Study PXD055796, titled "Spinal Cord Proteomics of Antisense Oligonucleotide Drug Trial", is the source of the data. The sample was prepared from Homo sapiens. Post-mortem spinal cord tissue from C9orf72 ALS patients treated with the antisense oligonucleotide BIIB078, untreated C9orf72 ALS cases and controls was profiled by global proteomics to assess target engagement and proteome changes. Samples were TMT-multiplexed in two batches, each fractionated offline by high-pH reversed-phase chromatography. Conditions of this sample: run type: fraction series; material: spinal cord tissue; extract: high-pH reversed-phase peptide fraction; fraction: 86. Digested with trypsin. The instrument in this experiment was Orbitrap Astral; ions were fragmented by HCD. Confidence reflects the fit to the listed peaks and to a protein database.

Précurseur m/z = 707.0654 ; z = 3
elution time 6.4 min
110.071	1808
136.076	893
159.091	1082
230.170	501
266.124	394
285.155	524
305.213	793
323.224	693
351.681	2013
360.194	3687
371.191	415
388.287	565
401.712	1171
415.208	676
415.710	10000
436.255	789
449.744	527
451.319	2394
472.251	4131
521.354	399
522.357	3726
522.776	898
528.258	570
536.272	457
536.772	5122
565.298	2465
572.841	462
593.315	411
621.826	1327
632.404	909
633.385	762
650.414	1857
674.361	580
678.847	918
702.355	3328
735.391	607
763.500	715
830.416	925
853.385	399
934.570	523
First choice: [TMTpro]-MEHQLELGNLQAK[TMTpro], probability 0.99
Mods: a TMTpro tag on the N-terminus and a TMTpro tag on K13 | Chemical formula: C80[13C]14H157N21[15N]4O27S | Theoretical neutral mass: 2118.1753 Da | Cleavages seen: 12 of 12 | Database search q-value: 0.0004
Fragment assignments:
110.071	1808 imm. H
136.076	893 n/a
159.091	1082 n/a
230.170	501 n/a
266.124	394 internal HQ
285.155	524 internal LGN
305.213	793 tag ion
323.224	693 n/a
351.681	2013 b3²⁺
360.194	3687 n/a
371.191	415 internal QLE
388.287	565 n/a
401.712	1171 n/a
415.208	676 n/a
415.710	10000 b4²⁺
436.255	789 b1
449.744	527 n/a
451.319	2394 y1
472.251	4131 b5²⁺
521.354	399 n/a
522.357	3726 y2
522.776	898 n/a
528.258	570 b6-NH3²⁺
536.272	457 n/a
536.772	5122 b6²⁺
565.298	2465 b2
572.841	462 n/a
593.315	411 b7²⁺
621.826	1327 b8²⁺
632.404	909 y3-H2O
633.385	762 y3-NH3
650.414	1857 y3
674.361	580 a3
678.847	918 b9²⁺
702.355	3328 b3
735.391	607 b10²⁺
763.500	715 y4
830.416	925 b4
853.385	399 n/a
934.570	523 y6